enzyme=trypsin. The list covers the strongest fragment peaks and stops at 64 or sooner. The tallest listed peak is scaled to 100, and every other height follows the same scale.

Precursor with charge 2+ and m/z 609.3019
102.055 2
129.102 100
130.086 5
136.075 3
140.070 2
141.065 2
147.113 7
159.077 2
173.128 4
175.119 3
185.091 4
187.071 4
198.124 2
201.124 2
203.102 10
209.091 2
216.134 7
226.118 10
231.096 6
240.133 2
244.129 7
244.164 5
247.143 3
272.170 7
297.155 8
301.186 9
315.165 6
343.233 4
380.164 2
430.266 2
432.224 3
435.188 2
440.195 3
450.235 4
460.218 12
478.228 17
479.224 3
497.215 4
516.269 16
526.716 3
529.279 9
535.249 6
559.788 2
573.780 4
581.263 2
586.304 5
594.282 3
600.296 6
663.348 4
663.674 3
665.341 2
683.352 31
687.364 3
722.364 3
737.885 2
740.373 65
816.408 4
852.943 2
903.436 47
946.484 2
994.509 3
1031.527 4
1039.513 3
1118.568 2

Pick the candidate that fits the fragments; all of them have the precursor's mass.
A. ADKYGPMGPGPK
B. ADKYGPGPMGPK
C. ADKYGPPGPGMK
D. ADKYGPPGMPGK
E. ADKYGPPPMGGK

Pick B, ADKYGPGPMGPK. The b and y ions that match come to 14 for A, 16 for B, 13 for C, 14 for D and 13 for E.

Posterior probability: 99%
Fragment matches: 129.102 y1-H2O; 740.373 y8; 903.436 y9; 683.352 y7; 478.228 b4; 516.269 y10^2; 460.218 b4-H2O; 529.279 y5; 301.186 y3; 297.155 b3-H2O; 244.129 int DK; 147.113 y1; 216.134 int DK-CO; 535.249 b5; 315.165 b3; 600.296 precursor-H2O^2; 244.164 y2; 586.304 y6; 130.086 y1-NH3; 450.235 a4; 187.071 b2; 573.780 y11^2; 1031.527 y10; 432.224 y4; 440.195 int PGPMG; 136.075 immonium Y; 479.224 b4 isotope; 159.077 a2